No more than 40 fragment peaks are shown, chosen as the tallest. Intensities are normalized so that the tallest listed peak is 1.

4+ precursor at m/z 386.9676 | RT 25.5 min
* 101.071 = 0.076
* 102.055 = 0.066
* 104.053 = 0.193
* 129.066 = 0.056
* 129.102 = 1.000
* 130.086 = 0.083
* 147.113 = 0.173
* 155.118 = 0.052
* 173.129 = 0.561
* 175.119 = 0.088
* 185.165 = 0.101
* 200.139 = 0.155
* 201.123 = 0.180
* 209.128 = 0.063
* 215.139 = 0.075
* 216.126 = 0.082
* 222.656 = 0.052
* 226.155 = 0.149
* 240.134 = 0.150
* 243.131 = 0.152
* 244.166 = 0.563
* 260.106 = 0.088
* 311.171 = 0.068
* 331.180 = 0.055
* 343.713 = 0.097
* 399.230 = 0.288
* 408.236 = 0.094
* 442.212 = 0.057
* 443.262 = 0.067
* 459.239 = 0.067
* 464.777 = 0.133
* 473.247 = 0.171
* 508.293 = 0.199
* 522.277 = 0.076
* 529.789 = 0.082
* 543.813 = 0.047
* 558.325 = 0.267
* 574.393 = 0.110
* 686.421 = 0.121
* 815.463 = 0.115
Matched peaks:
mz,ion
101.071,Q immonium
102.055,E immonium
104.053,M immonium
129.102,y1-H2O
130.086,y1-NH3
147.113,y1
173.129,int. SI-CO
200.139,b2
201.123,int. SI
226.155,y2-H2O
244.166,y2
260.106,int. MQ
331.180,b3
343.713,y7^2
399.230,y8-H2O^2
408.236,y8^2
442.212,b4-NH3
459.239,b4
464.777,y9^2
508.293,y10^2
543.813,y11^2
558.325,y6
686.421,y7
815.463,y8
Top hit: AKMQASIEKGGSLPK 99%
Formula: C66H117N19O21S; Calculated monoisotopic mass: 1543.8392 Da; Bonds covered: 10 of 14; Organism: Homo sapiens; Neutral mass: 1543.841 Da; Residues whose order the peaks leave open: A1-K2, G10-L13

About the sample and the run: Organism: Homo sapiens. Conditions of this sample: strain: K562; material: nuclear fraction; extract: total protein; method: nanoLC-MS/MS Q Exactive Plus, data-dependent. The proteins were cleaved with trypsin. Method used for fragmentation: HCD.